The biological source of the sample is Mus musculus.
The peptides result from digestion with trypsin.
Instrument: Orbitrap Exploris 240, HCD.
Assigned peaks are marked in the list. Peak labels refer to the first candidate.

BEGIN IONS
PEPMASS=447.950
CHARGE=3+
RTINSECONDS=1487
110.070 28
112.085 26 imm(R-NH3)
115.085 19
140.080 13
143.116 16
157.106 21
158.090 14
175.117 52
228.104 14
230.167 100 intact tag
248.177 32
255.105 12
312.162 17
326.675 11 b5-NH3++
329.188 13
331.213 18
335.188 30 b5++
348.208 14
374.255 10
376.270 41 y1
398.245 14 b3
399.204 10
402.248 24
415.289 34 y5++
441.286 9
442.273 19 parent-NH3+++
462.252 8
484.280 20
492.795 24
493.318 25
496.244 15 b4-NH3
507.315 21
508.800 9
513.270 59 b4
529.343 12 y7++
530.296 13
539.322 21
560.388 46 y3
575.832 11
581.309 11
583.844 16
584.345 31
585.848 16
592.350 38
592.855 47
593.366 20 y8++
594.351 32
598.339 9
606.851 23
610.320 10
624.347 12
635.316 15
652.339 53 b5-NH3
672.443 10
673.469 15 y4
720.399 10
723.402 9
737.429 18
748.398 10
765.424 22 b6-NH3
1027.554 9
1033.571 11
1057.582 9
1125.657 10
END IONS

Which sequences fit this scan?
1. RQLDRIIAK(+229.16) (secure)

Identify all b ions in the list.
b3, b4 and b5.

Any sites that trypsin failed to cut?
2, namely after R1 and R5.

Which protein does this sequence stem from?
ATP-dependent RNA helicase DHX15 (Dhx15, O35286), residues 778 to 786.